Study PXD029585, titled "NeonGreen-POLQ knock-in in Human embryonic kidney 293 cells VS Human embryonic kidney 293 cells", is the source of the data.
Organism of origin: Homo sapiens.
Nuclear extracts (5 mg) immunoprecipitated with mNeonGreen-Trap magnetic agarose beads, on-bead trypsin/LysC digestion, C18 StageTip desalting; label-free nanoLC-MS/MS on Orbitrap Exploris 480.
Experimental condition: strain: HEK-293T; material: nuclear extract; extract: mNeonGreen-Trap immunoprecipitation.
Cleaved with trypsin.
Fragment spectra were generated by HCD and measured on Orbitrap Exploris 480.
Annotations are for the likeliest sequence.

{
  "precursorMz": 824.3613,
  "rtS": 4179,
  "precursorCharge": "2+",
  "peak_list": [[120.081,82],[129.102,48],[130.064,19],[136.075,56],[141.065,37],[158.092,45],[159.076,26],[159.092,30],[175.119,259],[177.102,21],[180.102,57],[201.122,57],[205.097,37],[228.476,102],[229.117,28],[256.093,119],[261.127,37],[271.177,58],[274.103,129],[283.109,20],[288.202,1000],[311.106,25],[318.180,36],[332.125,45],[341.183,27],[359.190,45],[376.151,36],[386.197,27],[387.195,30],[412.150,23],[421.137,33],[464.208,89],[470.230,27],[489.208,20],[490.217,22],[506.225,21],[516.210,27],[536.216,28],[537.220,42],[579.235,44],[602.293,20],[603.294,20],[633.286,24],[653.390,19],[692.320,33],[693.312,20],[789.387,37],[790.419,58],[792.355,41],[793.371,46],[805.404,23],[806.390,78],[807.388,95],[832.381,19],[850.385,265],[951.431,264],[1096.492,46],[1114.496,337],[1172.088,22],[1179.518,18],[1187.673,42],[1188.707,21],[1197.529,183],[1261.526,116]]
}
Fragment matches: 175.119 y1 +R, 464.208 y3 +CW, 579.235 y4 +D, 692.320 y5 +L, 793.371 y6 +T, 850.385 y7 +G, 951.431 y8 +T, 1114.496 y9 +Y, 1261.526 y10 +M(ox), 159.076 b2 +GT, 274.103 b3 +D, 158.092 y1-NH3, 832.381 y7-H2O, 1096.492 y9-H2O, 1197.529 y10-CH4SO, 141.065 b2-H2O, 256.093 b3-H2O, 516.210 b5-H2O, 633.286 b6-CH4SO, 792.355 p-CH4SO²⁺, 201.122 int DI-CO, 229.117 int DI, 261.127 int IM(ox), 283.109 int M(ox)Y-CO, 311.106 int M(ox)Y, 332.125 int LDC, 376.151 int DIM(ox), 412.150 int M(ox)YT, 136.075 imm Y, 159.092 imm W
Call: GTDIM(ox)YTGTLDCWR (very strong)
Chemical formula: C70H106N18O24S2; Mass error: +0.7 ppm; Explained intensity: 53%; Protein match: ADP/ATP translocase 2 (SLC25A5, P05141); Residues: 246-259; Species: Homo sapiens; Neutral mass: 1646.708 Da